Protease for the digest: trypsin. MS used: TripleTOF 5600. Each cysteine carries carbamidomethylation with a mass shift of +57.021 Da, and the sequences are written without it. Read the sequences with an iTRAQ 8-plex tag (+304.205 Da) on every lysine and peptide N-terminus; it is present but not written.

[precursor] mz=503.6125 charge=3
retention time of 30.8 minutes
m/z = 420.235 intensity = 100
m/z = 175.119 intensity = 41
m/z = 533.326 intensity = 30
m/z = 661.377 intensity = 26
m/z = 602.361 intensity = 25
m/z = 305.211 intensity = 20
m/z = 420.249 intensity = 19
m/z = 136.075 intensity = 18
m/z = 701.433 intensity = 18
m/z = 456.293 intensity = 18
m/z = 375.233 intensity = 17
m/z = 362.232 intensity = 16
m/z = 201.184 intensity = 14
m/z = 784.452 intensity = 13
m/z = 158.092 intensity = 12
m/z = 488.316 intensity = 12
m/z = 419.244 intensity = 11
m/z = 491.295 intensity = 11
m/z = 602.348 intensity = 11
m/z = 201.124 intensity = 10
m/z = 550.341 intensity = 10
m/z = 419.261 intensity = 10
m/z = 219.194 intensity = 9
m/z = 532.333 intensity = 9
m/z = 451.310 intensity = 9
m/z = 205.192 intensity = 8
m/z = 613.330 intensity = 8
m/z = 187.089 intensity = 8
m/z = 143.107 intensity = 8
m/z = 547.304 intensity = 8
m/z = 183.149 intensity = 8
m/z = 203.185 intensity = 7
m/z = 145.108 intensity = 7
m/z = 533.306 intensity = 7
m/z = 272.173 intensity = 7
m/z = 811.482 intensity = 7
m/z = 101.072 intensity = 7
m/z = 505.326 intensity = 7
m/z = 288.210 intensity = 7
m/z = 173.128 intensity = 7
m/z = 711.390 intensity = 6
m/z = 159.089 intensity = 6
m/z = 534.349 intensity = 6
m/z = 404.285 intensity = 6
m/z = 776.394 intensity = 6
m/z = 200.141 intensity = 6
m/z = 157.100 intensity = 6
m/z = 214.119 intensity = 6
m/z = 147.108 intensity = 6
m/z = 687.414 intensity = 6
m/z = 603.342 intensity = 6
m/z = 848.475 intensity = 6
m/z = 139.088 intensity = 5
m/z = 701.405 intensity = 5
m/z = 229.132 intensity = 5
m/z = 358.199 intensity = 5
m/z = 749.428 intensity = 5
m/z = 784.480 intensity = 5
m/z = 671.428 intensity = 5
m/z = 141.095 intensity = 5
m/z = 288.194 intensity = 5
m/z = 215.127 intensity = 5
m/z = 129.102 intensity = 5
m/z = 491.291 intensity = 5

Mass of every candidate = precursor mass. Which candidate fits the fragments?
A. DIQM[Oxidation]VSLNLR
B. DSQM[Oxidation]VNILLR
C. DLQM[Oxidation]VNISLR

Candidate C.

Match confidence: 99%
Peak annotations: 101.072 (imm Q) | 158.092 (y1-NH3) | 173.128 (internal-IS-CO) | 175.119 (y1) | 201.124 (internal-IS) | 214.119 (internal-VN) | 305.211 (intact tag) | 375.233 (y3) | 420.235 (b1) | 488.316 (y4) | 505.326 (a2) | 533.326 (b2) | 602.361 (y5) | 661.377 (b3) | 701.433 (y6) | 848.475 (y7)